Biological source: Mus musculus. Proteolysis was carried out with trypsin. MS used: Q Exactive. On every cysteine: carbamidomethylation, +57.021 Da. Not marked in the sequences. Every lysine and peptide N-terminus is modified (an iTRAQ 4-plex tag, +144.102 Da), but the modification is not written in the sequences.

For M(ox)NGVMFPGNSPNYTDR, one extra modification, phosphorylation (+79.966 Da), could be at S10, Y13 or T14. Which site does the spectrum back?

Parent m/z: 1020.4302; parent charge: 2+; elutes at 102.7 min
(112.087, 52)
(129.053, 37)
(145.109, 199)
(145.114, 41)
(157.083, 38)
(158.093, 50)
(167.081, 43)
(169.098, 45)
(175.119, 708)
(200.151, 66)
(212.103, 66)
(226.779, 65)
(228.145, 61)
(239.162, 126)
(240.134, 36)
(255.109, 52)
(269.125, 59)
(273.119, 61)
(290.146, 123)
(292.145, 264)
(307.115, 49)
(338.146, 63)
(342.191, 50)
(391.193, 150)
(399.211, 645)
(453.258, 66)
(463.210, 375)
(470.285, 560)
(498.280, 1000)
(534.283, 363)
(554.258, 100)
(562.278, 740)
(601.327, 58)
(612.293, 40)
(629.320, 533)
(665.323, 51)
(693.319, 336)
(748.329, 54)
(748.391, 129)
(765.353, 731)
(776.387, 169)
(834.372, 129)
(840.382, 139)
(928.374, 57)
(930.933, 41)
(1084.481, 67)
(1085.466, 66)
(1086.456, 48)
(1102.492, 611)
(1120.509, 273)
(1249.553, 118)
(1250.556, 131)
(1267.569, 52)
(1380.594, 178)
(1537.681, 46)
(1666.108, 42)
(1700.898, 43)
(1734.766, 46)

The peptide is M(ox)NGVMFPGNS(ph)PNYTDR, with the modification on S10. Evidence: y4 at 554.258 and y6 at 765.353. Fits S10. Does not fit Y13. Putting the modification on S10 matches y3 at 391.193, y4 at 554.258 and y6 at 765.353; putting it on T14 does not.

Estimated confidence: very strong
Peak labels: imm. R-NH3 at 112.087, cleaved tag at 145.109, y1-NH3 at 158.093, y1 at 175.119, int. PN at 212.103, int. PGN at 269.125, y2-NH3 at 273.119, y2 at 290.146, b1 at 292.145, b2-CH4SO at 342.191, y3 at 391.193, b3-CH4SO at 399.211, b3 at 463.210, b4-CH4SO at 498.280, a4 at 534.283, y4 at 554.258, b4 at 562.278, b5-CH4SO at 629.320, a5 at 665.323, b5 at 693.319, y6-NH3 at 748.329, y6 at 765.353, b6-CH4SO at 776.387, y7-H3PO4 at 834.372, b6 at 840.382, y10-H3PO4 at 1102.492, y11-H3PO4 at 1249.553, y11-H3PO4 isotope at 1250.556, y12-H3PO4 at 1380.594